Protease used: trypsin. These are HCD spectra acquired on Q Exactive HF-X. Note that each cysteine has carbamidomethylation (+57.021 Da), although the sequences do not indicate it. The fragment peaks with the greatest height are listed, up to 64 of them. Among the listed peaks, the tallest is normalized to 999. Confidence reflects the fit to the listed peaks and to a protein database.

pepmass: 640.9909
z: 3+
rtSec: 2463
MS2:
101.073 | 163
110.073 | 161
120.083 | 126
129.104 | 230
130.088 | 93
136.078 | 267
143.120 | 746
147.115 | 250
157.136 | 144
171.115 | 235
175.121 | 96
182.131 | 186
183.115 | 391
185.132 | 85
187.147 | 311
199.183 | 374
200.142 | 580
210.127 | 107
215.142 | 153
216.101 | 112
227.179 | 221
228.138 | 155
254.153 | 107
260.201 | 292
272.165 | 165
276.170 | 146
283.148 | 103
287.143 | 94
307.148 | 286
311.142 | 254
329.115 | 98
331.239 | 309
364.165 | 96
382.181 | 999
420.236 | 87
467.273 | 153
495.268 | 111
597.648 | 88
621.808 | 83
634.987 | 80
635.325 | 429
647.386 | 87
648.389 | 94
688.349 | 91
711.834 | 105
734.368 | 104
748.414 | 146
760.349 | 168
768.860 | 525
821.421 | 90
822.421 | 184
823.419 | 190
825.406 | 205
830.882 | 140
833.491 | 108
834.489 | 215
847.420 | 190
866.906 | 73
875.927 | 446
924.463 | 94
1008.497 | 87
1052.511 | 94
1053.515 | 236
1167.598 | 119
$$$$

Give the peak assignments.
{"y1 +K": 147.115, "y2 +C": 307.148, "y3 +I": 420.236, "y5 +SQ": 635.325, "y6 +I": 748.414, "y9 +YQQ": 1167.598, "y11 2+ +HY": 734.368, "y13 2+ +PE": 847.420, "b2 +QV": 228.138, "y1-H2O": 129.104, "y1-NH3": 130.088, "b2-H2O": 210.127, "b5-H2O 2+": 287.143, "a1": 101.073, "a2": 200.142, "parent-H2O 3+": 634.987, "int(PEH)": 364.165, "immonium H": 110.073, "immonium Y": 136.078}

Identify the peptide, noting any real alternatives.
QVPEHYYQQISQICK - confident

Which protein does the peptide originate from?
Post-transcriptional regulator (CKN69_12385, A0A5F0MT13, Carnobacterium divergens), residues 46 to 60.

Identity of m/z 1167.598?
That's y9 at m/z 1167.598, in other words the last 9 residues (YQQISQICK), charge 1+.

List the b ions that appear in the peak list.
b2.